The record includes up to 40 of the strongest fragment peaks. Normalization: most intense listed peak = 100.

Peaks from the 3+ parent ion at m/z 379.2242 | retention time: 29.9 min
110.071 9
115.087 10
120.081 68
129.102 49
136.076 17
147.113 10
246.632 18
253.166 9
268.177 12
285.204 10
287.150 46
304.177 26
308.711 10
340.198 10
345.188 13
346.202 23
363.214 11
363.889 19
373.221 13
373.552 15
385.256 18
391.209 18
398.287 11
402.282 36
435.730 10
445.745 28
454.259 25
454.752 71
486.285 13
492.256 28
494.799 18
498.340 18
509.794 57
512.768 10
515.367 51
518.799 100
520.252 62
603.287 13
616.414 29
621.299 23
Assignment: FRSETLRKV - almost certain
Mods: none
Chemical formula: C50H86N16O14
Calculated mass: 1134.6509 Da
Cleavages seen: 8 of 8
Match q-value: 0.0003
Observed mass: 1134.651 Da
Residues whose order the peaks leave open: none
Interpreted peaks:
ion	m/z
imm. F	120.081
b4	520.252
b8++	509.794
y4	515.367
b2-NH3	287.150
y3	402.282
y5	616.414
a4	492.256
b7++	445.745
b2	304.177
b5	621.299
b3	391.209
y4-NH3	498.340
y3-NH3	385.256
y8++	494.799
parent-NH3+++	373.552
y8-NH3++	486.285
parent-H2O+++	373.221
b5-H2O	603.287
internal LRK	398.287
a3	363.214
y5++	308.711
internal RK	285.204

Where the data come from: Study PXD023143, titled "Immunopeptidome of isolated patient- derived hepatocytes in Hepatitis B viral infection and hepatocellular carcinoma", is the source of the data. Sample organism: Homo sapiens. Experimental condition: extract: HLA-I bound peptides (immunoprecipitation). Enzyme: none (no digestion step). Spectra were acquired by HCD fragmentation; the instrument was Orbitrap Fusion Lumos.